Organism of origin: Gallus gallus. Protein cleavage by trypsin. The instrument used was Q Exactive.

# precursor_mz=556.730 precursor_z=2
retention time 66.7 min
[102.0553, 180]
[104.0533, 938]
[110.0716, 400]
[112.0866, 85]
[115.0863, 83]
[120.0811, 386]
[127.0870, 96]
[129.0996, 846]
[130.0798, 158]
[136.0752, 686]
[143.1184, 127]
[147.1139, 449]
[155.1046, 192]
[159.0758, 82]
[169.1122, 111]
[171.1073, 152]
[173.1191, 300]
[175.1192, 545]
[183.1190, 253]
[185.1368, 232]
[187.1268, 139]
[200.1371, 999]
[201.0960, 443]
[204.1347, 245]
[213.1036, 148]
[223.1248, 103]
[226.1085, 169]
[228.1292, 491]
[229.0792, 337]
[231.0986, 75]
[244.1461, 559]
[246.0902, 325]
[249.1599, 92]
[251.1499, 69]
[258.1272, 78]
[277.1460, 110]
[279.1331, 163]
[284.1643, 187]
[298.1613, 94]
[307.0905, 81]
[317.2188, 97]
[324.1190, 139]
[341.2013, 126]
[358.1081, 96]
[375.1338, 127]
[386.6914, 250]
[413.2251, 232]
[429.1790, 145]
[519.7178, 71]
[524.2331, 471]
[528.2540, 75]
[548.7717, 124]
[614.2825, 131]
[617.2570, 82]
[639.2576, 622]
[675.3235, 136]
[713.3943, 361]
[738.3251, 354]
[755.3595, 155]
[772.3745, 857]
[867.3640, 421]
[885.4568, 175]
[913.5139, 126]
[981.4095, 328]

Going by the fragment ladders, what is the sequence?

Neutral precursor mass: 1111.445 Da, from m/z 556.730 at charge 2+.

y ions: C-terminus first, starting mass water plus a proton (19.018):
y1 175.1192: +156.1014 = R
y2 324.1190: +148.9998 = C(+45.99)
y4 524.2331: +200.1141 = a mass that would fit L/I + S, or T + V
y5 639.2576: +115.0245 = D
y6 738.3251: +99.0675 = V
y7 867.3640: +129.0389 = E
y8 981.4095: +114.0455 = N
Last y ion to MH+: 131.04 = M

In the b series, reading runs from the N-terminus and begins at a proton (1.007):
b2 246.0902: +245.0829 = a mass that would fit M + N
b3 375.1338: +129.0436 = E

Reading, N- to C-terminus: MNEVD[200.1141]C[Methylthio]R (unresolved stretches are given as masses).

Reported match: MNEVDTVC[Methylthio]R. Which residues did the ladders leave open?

- TV: calculated 200.116, observed 200.1141
The whole peptide comes to 1111.446 Da, against 1111.445 measured.

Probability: 0.99
Fragment matches:
immonium M: 104.0533
y5: 639.2576
y1: 175.1192
y4: 524.2331
y7: 867.3640
y6: 738.3251
y8: 981.4095
b2: 246.0902
immonium E: 102.0553
y2: 324.1190
b3: 375.1338
b3-NH3: 358.1081
immonium R-NH3: 112.0866
y2-NH3: 307.0905